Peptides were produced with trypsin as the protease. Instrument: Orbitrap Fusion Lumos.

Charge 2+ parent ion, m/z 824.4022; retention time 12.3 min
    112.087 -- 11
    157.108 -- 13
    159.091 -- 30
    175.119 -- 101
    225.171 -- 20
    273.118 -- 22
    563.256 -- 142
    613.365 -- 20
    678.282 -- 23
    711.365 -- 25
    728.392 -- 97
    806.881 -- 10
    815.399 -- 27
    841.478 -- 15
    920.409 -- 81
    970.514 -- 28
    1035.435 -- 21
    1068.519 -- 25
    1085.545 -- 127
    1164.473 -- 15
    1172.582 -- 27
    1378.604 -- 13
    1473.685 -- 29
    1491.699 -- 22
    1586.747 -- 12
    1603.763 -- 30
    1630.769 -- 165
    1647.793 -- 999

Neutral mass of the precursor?
The neutral mass is 1646.790 Da, from (m/z − 1.00728) × 2.

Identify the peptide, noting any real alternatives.
- RLTLEDLEDSWDR | secure, 99%

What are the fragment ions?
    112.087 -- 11 Imm-R-NH3
    157.108 -- 13 y1-H2O
    159.091 -- 30 Imm-W
    175.119 -- 101 y1
    225.171 -- 20 none
    273.118 -- 22 y2-NH3
    563.256 -- 142 y4
    613.365 -- 20 b5
    678.282 -- 23 y5
    711.365 -- 25 b6-NH3
    728.392 -- 97 b6
    806.881 -- 10 none
    815.399 -- 27 precursor-H2O²⁺
    841.478 -- 15 b7
    920.409 -- 81 y7
    970.514 -- 28 b8
    1035.435 -- 21 y8
    1068.519 -- 25 b9-NH3
    1085.545 -- 127 b9
    1164.473 -- 15 y9
    1172.582 -- 27 b10
    1378.604 -- 13 y11
    1473.685 -- 29 b12
    1491.699 -- 22 y12
    1586.747 -- 12 none
    1603.763 -- 30 none
    1630.769 -- 165 none
    1647.793 -- 999 precursor

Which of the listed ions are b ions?
b5, b6, b7, b8, b9, b10 and b12.

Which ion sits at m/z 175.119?
Ion y1 is the peak at m/z 175.119: the last residue (R), charge 1+.